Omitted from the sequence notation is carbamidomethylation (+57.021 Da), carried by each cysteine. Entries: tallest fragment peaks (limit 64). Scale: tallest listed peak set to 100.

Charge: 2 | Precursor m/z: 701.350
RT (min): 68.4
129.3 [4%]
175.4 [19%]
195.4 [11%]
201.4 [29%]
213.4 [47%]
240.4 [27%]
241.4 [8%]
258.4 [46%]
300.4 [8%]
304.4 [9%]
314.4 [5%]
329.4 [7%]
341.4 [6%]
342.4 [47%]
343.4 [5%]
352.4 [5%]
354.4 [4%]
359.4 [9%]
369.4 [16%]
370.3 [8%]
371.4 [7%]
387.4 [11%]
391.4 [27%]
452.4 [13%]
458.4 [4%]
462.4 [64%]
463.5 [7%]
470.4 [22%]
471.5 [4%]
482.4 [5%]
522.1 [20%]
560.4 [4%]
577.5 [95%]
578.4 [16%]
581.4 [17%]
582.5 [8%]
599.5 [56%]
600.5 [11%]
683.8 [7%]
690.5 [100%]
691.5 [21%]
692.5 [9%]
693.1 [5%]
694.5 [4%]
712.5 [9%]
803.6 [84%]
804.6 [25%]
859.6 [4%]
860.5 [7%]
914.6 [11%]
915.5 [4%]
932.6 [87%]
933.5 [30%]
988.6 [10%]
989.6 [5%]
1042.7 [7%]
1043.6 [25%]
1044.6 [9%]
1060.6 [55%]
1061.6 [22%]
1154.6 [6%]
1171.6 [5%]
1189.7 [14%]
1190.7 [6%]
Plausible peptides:
1. [Formyl]-IAEQELLDASER (85%)
2. anything else (15%)
Mods: formylation on the N-terminus
Elemental formula: C58H96N16O24
Monoisotopic mass: 1400.6783 Da
Neutral mass: 1400.685 Da
Peak labels: y1 = 175.4 | y2 = 304.4 | y3 = 391.4 | y4 = 462.4 | y5 = 577.5 | y6 = 690.5 | y7 = 803.6 | y8 = 932.6 | y9 = 1060.6 | y10 = 1189.7 | b2 = 213.4 | b3 = 342.4 | b4 = 470.4 | b5 = 599.5 | b6 = 712.5 | y5-17 = 560.4 | y8-18 = 914.6 | y9-18 = 1042.7 | y9-17 = 1043.6 | y9-18(2+) = 522.1 | b2-18 = 195.4 | b4-18 = 452.4 | b5-18 = 581.4 | b6-18 = 694.5 | a3 = 314.4 | y4 M+1 = 463.5 | b4 M+1 = 471.5 | y5 M+1 = 578.4 | b5 M+1 = 600.5 | y6 M+1 = 691.5 | y7 M+1 = 804.6 | y8-18 M+1 = 915.5 | y8 M+1 = 933.5 | y9-17 M+1 = 1044.6 | y9 M+1 = 1061.6 | y10 M+1 = 1190.7

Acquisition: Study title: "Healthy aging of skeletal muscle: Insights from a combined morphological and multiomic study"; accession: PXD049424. Sample from Homo sapiens. Sample details: material: skeletal muscle biopsy; clinical group: healthy (no neuromuscular disorder); extract: whole tissue protein lysate, tryptic digest. Digest: trypsin. Peptides were fragmented with HCD and the spectra were recorded on Orbitrap Fusion Lumos. Expect fragment mass errors of up to 0.5 m/z.